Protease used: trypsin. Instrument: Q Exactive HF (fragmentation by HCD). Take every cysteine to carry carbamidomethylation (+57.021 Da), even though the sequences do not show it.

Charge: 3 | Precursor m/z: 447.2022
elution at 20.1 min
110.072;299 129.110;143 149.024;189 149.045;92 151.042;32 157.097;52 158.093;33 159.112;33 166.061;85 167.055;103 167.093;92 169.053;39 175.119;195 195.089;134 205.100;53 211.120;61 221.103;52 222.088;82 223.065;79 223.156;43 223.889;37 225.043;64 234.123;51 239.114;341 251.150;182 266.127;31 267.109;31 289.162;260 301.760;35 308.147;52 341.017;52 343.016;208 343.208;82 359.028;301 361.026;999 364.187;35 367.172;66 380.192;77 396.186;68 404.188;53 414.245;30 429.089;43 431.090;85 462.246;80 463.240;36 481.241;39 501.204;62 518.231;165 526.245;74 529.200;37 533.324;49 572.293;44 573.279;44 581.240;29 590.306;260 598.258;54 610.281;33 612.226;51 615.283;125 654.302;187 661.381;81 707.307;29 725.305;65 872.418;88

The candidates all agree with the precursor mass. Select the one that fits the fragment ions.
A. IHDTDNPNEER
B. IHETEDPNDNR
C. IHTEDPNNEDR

B, sequence IHETEDPNDNR.

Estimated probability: 99%
Peak labels:
  175.119 y1
  289.162 y2
  404.188 y3
  518.231 y4
  615.283 y5
  308.147 y5++
  251.150 b2
  380.192 b3
  481.241 b4
  610.281 b5
  725.305 b6
  158.093 y1-NH3
  501.204 y4-NH3
  598.258 y5-NH3
  223.156 a2
  110.072 imm. H